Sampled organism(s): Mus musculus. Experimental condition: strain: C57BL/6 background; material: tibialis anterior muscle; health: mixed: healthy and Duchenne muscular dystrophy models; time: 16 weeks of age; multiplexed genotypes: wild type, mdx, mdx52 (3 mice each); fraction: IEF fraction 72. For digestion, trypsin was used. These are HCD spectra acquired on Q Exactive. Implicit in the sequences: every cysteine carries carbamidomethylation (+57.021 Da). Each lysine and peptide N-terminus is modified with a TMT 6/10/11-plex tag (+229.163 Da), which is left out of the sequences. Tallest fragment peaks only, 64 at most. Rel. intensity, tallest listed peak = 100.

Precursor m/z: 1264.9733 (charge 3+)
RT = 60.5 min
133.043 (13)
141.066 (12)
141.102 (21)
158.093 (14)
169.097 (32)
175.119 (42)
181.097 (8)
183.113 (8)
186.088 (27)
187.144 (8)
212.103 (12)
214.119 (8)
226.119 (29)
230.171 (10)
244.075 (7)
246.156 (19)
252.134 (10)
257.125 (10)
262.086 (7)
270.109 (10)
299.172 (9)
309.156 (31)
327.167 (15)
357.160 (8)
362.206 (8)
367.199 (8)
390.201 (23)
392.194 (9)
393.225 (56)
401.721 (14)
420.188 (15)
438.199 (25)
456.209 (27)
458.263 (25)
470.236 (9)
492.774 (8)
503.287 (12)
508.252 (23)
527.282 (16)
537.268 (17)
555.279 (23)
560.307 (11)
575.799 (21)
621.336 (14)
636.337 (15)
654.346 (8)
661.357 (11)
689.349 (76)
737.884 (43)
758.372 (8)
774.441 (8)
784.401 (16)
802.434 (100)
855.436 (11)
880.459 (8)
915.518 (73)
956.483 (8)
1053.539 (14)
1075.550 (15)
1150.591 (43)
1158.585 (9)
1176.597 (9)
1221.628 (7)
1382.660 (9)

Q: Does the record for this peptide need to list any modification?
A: No, nothing to report.

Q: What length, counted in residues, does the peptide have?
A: Its length is 33 residues.

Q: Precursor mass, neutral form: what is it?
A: The m/z less the proton mass (1.00728), all multiplied by 3, is 3791.898 Da.

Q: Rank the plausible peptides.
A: CLGELICTLNAANVPAGTEVVCAPPTAYIDFAR
Conf.: 0.99
Competing matches: nothing close

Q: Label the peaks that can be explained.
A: imm(C(cam)) 133.043, int PA-CO 141.102, y1-NH3 158.093, int PA 169.097, y1 175.119, int NA 186.088, int NV 214.119, int PAG 226.119, tag ion 230.171, int CT-H2O 244.075, y2 246.156, int NAA 257.125, int CT 262.086, int LNA 299.172, int PAGT 327.167, a1 362.206, int APPT 367.199, b1 390.201, y3 393.225, int PAGTE 456.209, y8-NH3²⁺ 470.236, b2 503.287, y4 508.252, int PAGTEV 555.279, b3 560.307, y10²⁺ 575.799, y5 621.336, a4 661.357, b4 689.349, a5 774.441, y6 784.401, b5 802.434, y7 855.436, b6 915.518, y8 956.483, y9 1053.539, b7 1075.550, y10 1150.591, b8-H2O 1158.585, b8 1176.597, y11 1221.628

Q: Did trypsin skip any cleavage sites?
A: The peptide contains none.

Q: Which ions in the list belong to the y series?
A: y1, y2, y3, y4, y5, y6, y7, y8, y9, y10 and y11.

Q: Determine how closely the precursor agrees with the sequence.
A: A theoretical m/z of 1264.9702 puts the error at +2.4 ppm.

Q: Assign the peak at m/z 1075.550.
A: The identity of the m/z 1075.550 peak is b7: the first 7 residues (CLGELIC), charge 1+.